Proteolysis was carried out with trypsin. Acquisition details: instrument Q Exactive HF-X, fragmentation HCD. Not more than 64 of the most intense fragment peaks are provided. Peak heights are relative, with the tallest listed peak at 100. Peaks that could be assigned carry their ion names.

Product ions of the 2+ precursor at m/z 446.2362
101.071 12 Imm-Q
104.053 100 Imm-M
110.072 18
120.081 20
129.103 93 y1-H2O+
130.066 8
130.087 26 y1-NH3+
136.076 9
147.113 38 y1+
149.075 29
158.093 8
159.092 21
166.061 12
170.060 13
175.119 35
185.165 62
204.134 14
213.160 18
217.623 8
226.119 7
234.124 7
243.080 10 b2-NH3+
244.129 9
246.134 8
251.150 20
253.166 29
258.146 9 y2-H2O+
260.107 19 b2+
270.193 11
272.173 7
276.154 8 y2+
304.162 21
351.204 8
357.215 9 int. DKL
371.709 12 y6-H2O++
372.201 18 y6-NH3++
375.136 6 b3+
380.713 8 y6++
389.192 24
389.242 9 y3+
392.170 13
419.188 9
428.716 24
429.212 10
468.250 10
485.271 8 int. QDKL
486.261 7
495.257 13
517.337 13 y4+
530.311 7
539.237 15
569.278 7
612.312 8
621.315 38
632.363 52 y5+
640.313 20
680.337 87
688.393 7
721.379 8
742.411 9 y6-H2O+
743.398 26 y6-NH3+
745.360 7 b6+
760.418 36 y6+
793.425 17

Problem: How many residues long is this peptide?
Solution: 7 amino acid residues.

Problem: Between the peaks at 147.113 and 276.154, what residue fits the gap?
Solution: Observed difference: 129.041. Matching residue: glutamate (E). Residue mass: 129.043.

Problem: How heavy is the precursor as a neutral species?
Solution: It is 890.458 Da, since (m/z − 1.00728) × 2 gives that value.

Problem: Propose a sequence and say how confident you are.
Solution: MQDKLEK (firm, 99%)

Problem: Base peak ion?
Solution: The ion Imm-M gives the peak at m/z 104.053; it corresponds to the immonium ion of methionine.

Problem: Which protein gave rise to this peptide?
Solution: Heat shock 70 kDa protein 4L (Hspa4l, P48722), residues 609 to 615 (other genes whose proteins hold it: 2).

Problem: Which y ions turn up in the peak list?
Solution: y1, y2, y3, y4, y5 and y6.

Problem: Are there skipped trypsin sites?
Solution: The chain stayed uncut after K4, which makes 1.